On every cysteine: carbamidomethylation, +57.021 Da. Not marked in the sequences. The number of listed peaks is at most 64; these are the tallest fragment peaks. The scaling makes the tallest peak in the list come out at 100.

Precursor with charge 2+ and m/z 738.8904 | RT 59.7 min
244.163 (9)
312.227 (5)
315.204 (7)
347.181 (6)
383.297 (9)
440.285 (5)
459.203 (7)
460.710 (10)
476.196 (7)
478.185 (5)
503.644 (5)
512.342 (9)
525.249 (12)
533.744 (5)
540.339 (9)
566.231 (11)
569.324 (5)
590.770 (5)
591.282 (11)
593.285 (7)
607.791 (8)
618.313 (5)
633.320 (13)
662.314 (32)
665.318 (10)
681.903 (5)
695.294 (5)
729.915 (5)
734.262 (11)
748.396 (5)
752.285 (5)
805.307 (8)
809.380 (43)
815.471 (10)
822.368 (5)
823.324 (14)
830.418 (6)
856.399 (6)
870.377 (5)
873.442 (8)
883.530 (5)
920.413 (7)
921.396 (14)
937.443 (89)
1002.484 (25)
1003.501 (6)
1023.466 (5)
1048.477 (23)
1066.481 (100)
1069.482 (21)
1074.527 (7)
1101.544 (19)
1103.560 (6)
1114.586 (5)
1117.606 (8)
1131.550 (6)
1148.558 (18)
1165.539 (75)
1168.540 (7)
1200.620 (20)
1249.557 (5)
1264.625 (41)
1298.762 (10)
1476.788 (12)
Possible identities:
  LVVVEQFAM[+15.9949]EAPK, 0.99
Modified residues: oxidation on M9
Formula: C67H109N15O20S
Theoretical neutral mass: 1475.7694 Da
Precursor error: -2.1 ppm
Explained intensity: 60%
Bond coverage: 9 of 12
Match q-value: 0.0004
Observed mass: 1475.766 Da
Residues whose order the peaks leave open: L1-V2, M9-E10, P12-K13
Fragment ions: {"244.163": "y2 +PK", "315.204": "y3 +A", "591.282": "y5 +M[+15.9949]E", "662.314": "y6 +A", "809.380": "y7 +F", "937.443": "y8 +Q", "1066.481": "y9 +E", "533.744": "y9^2", "1165.539": "y10 +V", "1264.625": "y11 +V", "312.227": "b3 +LVV", "540.339": "b5 +VE", "815.471": "b7 +QF", "873.442": "y8-64", "920.413": "y8-17", "460.710": "y8-17^2", "1002.484": "y9-64", "1048.477": "y9-18", "1200.620": "y11-64", "512.342": "a5"}

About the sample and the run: Proteins were subjected to digestion with trypsin. Instrument: timsTOF Pro.